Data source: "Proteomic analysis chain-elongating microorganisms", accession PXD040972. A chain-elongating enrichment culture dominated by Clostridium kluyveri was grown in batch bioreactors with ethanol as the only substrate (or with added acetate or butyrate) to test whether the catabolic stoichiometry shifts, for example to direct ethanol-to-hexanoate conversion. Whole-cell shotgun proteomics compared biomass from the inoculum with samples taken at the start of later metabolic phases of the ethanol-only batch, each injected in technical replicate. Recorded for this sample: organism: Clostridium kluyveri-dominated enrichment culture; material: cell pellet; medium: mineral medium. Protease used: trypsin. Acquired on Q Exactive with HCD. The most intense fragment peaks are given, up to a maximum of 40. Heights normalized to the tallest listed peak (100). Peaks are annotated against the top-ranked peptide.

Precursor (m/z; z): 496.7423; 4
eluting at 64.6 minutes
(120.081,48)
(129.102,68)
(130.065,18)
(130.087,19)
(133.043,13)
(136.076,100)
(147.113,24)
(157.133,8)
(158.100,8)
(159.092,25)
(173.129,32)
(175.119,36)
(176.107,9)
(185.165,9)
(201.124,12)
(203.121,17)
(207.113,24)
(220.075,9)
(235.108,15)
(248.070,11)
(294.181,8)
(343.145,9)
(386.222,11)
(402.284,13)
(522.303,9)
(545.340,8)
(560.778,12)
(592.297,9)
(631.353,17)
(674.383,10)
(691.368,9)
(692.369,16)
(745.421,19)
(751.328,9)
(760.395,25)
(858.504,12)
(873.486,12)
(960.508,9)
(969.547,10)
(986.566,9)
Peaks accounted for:
* 136.08 = immonium Y
* 175.12 = y1
* 760.40 = y6
* 631.35 = y5
* 133.04 = immonium C(cam)
* 402.28 = y3
* 560.78 = y9++
* 873.49 = y7
* 751.33 = b7
* 960.51 = y8
Candidate: SKGYEDAIC[+57.0215]SIENDKVR (high, 99%)
Mods: carbamidomethylation on C9; Precursor mass error: +1.7 ppm; Matched intensity: 33%; Order taken from the database: S1-A7, N13-D14, K15-V16